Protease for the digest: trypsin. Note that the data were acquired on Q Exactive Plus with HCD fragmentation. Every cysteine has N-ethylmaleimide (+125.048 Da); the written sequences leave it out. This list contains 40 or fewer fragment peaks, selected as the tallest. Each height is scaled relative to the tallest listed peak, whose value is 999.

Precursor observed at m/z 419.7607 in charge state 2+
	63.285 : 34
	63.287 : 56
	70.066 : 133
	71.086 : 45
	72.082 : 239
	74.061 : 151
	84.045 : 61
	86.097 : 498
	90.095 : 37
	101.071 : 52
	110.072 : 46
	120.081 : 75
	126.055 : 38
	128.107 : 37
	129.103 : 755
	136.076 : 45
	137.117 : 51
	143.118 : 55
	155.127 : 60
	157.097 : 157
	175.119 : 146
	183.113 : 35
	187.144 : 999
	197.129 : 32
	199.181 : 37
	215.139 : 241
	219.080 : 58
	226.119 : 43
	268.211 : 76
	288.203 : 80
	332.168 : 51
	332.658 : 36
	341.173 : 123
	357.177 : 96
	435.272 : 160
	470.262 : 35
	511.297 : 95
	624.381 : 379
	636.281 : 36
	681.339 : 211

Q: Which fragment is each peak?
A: 155.127 = y1; 268.211 = y2; 511.297 = y4; 624.381 = y5; 215.139 = b2; 137.117 = y1-H2O; 197.129 = b2-H2O; 74.061 = a1; 187.144 = a2; 357.177 = int LNE; 470.262 = int LLNE; 84.045 = Imm-E-H2O; 86.097 = Imm-L/I

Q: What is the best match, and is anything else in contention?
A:
  TLLNELK(+8.01) 0.95